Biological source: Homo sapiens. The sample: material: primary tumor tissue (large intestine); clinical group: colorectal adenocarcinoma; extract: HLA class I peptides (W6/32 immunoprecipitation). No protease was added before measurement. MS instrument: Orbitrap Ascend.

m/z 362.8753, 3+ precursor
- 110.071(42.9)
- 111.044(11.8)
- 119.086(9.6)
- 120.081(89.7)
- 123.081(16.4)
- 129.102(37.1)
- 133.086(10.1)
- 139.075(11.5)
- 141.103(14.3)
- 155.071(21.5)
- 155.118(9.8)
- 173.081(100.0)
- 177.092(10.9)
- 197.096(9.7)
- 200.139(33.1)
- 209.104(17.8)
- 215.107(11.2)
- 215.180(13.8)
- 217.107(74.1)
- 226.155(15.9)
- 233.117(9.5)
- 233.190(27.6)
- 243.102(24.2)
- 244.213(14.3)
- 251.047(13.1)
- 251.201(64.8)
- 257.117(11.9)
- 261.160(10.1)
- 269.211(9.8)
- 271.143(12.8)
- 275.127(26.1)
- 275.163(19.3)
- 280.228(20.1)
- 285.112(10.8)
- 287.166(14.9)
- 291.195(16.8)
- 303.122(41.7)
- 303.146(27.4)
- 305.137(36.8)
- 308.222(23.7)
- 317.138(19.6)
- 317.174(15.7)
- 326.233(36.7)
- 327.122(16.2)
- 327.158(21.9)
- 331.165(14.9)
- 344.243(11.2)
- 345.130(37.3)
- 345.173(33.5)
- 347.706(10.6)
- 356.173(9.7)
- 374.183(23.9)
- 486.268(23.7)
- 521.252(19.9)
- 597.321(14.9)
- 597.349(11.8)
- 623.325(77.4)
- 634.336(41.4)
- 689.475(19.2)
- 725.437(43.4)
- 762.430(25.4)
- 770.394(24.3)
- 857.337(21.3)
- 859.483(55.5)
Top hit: NLPKLFAHF (99%)
Molecular formula: C54H79N13O11 | Matched intensity: 24% | Bond coverage: 6 of 8 | Protein's organism: Homo sapiens
Peak annotations: 120.081 immonium F | 859.483 y7 | 110.071 immonium H | 634.336 y5 | 200.139 a2 | 303.146 y2 | 762.430 y6 | 374.183 y3 | 521.252 y4 | 287.166 y7+++ | 356.173 y3-H2O